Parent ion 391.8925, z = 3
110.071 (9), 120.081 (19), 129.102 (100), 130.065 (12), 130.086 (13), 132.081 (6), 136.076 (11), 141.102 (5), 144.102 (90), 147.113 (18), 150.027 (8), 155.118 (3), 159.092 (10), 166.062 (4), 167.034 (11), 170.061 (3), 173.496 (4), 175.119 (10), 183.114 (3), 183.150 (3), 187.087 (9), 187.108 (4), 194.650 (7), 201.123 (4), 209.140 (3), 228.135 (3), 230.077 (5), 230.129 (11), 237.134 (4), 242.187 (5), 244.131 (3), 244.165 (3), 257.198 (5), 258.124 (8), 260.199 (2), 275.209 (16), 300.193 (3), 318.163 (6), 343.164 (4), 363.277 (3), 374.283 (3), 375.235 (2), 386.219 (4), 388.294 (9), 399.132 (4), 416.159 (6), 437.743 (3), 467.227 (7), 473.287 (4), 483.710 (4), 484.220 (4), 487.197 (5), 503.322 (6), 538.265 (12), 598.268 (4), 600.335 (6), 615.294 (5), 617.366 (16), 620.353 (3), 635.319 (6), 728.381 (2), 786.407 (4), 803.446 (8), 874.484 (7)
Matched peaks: 129.102 y1-H2O | 130.086 y1-NH3 | 147.113 y1 | 159.092 imm. W | 194.650 y3++ | 257.198 y2-H2O | 275.209 y2 | 300.193 b2 | 343.164 int(NDI) | 386.219 parent-NH3+++ | 388.294 y3 | 416.159 int(WND) | 437.743 y7++ | 487.197 int(AWND) | 503.322 y4 | 600.335 y5-NH3 | 617.366 y5 | 803.446 y6 | 874.484 y7
ID: LK[+58.0055]AWNDIKK, probability 0.75

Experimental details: Organism of origin: Homo sapiens. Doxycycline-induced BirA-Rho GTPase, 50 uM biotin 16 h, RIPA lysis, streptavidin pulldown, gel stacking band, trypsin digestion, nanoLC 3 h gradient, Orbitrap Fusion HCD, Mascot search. Enzyme used for proteolysis: trypsin. Spectra were acquired on Orbitrap Fusion.